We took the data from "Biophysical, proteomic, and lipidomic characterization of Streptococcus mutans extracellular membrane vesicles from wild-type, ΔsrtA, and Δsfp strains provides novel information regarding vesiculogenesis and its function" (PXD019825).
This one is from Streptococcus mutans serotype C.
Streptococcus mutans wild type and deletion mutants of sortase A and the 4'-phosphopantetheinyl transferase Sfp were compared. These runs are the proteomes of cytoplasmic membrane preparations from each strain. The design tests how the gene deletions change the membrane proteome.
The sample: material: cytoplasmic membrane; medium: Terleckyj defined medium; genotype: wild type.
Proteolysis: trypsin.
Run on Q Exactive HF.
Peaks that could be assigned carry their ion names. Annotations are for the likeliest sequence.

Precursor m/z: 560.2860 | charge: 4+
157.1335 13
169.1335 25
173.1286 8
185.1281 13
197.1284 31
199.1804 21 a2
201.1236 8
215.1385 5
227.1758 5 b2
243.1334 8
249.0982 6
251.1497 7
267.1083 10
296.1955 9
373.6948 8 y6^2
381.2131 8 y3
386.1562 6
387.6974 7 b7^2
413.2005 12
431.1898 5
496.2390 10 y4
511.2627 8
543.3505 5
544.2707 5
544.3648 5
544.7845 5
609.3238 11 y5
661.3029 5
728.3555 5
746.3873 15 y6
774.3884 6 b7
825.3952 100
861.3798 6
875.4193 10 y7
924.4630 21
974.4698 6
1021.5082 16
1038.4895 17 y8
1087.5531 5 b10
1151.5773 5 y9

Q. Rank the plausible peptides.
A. LLHEHGSLEAIYEHIDSFK
Probability: 99%